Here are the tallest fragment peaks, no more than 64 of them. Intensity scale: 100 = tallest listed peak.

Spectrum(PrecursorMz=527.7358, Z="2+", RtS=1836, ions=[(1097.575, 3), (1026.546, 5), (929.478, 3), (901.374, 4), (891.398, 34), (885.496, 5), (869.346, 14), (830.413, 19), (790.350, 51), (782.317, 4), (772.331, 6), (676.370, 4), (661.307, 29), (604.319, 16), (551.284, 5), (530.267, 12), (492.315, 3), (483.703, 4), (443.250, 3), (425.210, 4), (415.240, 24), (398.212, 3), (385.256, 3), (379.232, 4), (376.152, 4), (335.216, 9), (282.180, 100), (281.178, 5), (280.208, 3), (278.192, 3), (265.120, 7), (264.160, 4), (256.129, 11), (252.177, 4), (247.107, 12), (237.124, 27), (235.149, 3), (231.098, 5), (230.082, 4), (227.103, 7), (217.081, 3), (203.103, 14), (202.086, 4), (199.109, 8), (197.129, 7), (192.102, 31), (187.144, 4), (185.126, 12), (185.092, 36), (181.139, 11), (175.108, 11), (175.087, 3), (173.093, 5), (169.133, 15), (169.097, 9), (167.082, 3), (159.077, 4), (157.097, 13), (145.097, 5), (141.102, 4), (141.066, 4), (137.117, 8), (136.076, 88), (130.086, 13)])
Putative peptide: YTEMDYAR(+6)
Assignment confidence: confident
PTMs: a heavy SILAC label on R8; Elemental formula: C39[13C]6H65N11O16S; Monoisotopic mass: 1053.4533 Da; Matched intensity: 42%; Bond coverage: 7 of 7; Protein match: mRNA turnover protein 4 homolog (MRTO4, Q9UKD2); Location: 119-126; Protein's organism: Homo sapiens; Residues the ladder does not order: none
Interpreted peaks:
136.076	Imm-Y
181.139	y(1)+
203.103	internal TE-CO
231.098	internal TE
235.149	y(2)-NH3+
237.124	a(2)+
247.107	b(2)-H2O+
252.177	y(2)+
265.120	b(2)+
376.152	b(3)-H2O+
398.212	y(3)-NH3+
415.240	y(3)+
530.267	y(4)+
661.307	y(5)+
790.350	y(6)+
891.398	y(7)+

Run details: Sample source (organism): Homo sapiens. The peptides result from digestion with trypsin. The peptide ions were fragmented by HCD; the mass spectrometer was Q Exactive Plus.